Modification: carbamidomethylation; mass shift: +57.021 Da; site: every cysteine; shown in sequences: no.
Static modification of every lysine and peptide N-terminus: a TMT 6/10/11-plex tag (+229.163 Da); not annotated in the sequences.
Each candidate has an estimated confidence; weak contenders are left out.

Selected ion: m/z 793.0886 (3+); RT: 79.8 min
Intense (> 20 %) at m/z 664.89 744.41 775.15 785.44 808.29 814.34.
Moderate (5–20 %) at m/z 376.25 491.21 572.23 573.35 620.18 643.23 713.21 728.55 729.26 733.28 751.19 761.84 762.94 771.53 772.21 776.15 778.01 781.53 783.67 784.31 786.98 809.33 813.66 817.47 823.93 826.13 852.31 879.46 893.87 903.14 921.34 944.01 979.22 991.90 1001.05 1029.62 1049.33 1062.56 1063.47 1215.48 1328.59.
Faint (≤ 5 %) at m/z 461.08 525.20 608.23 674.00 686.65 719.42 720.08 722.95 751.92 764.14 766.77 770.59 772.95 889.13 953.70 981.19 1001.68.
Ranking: {"QTLATPAMGDIQIGMEDK": "99%"}
Modified residues: only the fixed ones
Elemental formula: C96[13C]8H175N23[15N]2O33S2
Error: +0.2 ppm
Share of listed intensity explained: 61%
Cleavages seen: 10 of 17
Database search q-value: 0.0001
Taxon: Mus musculus
Peak annotations: 376.25 y1 or y4^2, 491.21 y2, 525.20 y7^2, 572.23 b3, 573.35 b3+i, 608.23 b10^2, 620.18 y3, 643.23 b4, 664.89 b11^2, 729.26 b12^2, 744.41 b5, 751.19 y4, 785.44 b13^2, 786.98 precursor-H2O^3, 808.29 y5, 809.33 y5+i, 814.34 b14^2, 817.47 y13^2, 879.46 b15^2, 903.14 y15^2, 921.34 y6, 944.01 b16^2, 1215.48 b10, 1328.59 b11

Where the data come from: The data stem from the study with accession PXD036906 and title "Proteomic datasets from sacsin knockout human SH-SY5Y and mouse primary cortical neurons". The analysed material came from Mus musculus. Peptides were generated by digestion with trypsin. The fragmentation method was CID. Low-resolution MS/MS; allow 0.5 m/z on fragment masses.